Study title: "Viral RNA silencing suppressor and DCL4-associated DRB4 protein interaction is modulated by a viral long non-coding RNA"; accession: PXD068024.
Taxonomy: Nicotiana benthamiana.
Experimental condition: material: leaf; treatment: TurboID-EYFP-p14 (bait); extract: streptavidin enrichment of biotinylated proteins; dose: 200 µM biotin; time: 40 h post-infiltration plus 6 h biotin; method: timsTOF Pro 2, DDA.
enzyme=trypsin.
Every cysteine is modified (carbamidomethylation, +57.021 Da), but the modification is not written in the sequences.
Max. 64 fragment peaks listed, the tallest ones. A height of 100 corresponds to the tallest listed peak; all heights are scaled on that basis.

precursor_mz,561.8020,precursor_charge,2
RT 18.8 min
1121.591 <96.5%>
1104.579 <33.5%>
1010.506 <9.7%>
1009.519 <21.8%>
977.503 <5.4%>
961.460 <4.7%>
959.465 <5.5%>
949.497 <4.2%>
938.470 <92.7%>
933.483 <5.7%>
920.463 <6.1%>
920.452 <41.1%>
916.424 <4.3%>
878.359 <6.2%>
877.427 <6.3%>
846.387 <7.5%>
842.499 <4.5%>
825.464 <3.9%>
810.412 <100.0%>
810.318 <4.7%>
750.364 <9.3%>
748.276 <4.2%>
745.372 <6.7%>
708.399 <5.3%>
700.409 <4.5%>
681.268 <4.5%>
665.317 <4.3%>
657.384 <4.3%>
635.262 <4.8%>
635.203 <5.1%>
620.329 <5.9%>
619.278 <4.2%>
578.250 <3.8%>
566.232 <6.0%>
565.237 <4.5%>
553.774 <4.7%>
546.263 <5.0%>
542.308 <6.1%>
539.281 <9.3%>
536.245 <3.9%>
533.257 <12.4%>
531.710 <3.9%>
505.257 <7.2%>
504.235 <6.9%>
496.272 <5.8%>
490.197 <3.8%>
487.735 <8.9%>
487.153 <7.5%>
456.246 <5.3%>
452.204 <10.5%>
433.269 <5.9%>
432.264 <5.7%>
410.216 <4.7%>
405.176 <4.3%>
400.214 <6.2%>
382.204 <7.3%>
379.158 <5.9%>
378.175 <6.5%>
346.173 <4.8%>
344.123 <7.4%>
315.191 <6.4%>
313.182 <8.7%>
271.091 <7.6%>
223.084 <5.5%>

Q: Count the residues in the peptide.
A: 9 residues in total.

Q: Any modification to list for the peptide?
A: No modification to report.

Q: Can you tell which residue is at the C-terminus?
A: Lysine (K)

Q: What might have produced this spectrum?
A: LAQSYQWVK 99%

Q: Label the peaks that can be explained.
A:
b3: 313.182
int(QSY): 379.158
b4-H2O: 382.204
b4: 400.214
y3: 432.264
y8++: 505.257
y4-H2O: 542.308
b5-NH3: 546.263
int(SYQW): 565.237
y6: 810.412
b7: 877.427
y7-H2O: 920.463
y7: 938.470
b8-NH3: 959.465
y8: 1009.519